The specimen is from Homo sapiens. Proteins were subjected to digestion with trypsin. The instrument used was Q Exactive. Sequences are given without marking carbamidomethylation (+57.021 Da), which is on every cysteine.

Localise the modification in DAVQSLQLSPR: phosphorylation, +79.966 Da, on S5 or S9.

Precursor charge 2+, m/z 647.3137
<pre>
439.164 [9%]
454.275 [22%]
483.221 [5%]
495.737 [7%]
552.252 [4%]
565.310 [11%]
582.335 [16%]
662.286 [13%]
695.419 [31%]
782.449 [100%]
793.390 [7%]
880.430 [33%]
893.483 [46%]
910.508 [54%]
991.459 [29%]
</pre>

The modification sits at S9, so the peptide is DAVQSLQLS[Phospho]PR. The assignment to S9 agrees with y3 at 439.164, y4 at 552.252 and y6 at 793.390, while the assignment to S5 does not.

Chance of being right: 0.99
Interpreted peaks:
y3	439.16
y4-H3PO4	454.28
b5-H2O	483.22
y8-H2O^2+	495.74
y4	552.25
y5-H3PO4	582.34
y6-H3PO4	695.42
y7-H3PO4	782.45
y6	793.39
y7	880.43
y8-H3PO4	910.51
y8-NH3	991.46